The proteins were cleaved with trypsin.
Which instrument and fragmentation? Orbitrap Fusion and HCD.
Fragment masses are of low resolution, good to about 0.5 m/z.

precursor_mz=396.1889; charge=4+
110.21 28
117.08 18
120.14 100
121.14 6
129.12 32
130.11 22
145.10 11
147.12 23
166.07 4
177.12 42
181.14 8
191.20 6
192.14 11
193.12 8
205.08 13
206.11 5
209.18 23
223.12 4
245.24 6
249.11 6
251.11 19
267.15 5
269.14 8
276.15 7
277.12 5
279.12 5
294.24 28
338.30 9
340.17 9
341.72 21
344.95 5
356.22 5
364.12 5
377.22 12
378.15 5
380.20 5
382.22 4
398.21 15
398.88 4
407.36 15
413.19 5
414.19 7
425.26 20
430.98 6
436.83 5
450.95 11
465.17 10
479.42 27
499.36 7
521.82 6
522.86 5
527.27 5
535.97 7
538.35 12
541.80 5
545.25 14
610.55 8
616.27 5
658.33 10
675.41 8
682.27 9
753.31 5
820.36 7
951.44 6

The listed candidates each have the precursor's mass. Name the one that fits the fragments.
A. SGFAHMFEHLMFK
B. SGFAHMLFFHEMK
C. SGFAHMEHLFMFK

The answer is SGFAHMFEHLMFK, option A. The b and y ion matches total 17 for A, 10 for B and 13 for C.

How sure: 0.99
What each peak is: imm(F) (120.14) | y_1-H2O (129.12) | imm(H) (110.21) | y_2 (294.24) | b_12^3 (479.42) | y_1 (147.12) | y_3 (425.26) | b_5^2 (251.11) | a_2 (117.08) | y_9^3 or y_3-H2O (407.36) | y_4 (538.35) | b_2 (145.10) | y_5-NH3 (658.33) | y_5^2 (338.30) | y_6^3 (269.14) | y_9^2 (610.55) | y_5 (675.41) | y_7 (951.44) | y_8^2 (541.80)